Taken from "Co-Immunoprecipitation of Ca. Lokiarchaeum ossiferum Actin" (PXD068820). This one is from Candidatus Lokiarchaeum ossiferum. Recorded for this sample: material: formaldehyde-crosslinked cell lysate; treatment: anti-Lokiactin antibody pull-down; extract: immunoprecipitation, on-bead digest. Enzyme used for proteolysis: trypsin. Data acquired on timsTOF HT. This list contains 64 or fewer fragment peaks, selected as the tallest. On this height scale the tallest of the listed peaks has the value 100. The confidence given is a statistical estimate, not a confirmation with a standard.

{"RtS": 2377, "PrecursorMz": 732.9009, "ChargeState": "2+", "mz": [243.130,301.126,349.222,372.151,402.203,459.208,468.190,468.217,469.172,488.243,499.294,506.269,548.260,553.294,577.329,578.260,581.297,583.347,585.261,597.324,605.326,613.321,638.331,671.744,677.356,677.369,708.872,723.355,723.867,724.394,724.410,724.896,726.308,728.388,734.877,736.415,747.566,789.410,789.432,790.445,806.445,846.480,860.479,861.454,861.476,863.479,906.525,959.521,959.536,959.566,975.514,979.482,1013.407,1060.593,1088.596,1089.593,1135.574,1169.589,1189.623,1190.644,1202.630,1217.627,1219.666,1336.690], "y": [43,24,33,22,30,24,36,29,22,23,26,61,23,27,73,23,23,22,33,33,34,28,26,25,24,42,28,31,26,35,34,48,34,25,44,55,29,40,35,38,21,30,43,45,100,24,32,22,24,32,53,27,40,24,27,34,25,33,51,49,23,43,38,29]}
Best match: KFTEVAGIEIETK
Estimated probability: 99%
Chemical formula: C66H109N15O22; Calculated mass: 1463.7872 Da; Error: +0.1 ppm; Intensity explained: 32%; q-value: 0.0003; Source protein: Isocitrate dehydrogenase (NADP(+)) (NEF87_000071, A0ABY6HMJ4); Position in protein: 30-42; Organism: Candidatus Lokiarchaeum; Precursor neutral mass: 1463.787 Da
Explained peaks: {"y7": 789.432, "y8": 860.479, "y9": 959.536, "y11": 1189.623, "y12": 1336.690, "b4": 506.269, "b5": 605.326, "b8": 846.480, "b9": 975.514, "b10": 1088.596, "b11": 1217.627, "b4-H2O": 488.243, "a3": 349.222, "a5": 577.329, "a10": 1060.593, "parent-NH3^2+": 724.394, "parent-NH3^2+ isotope": 724.896, "b10 isotope": 1089.593}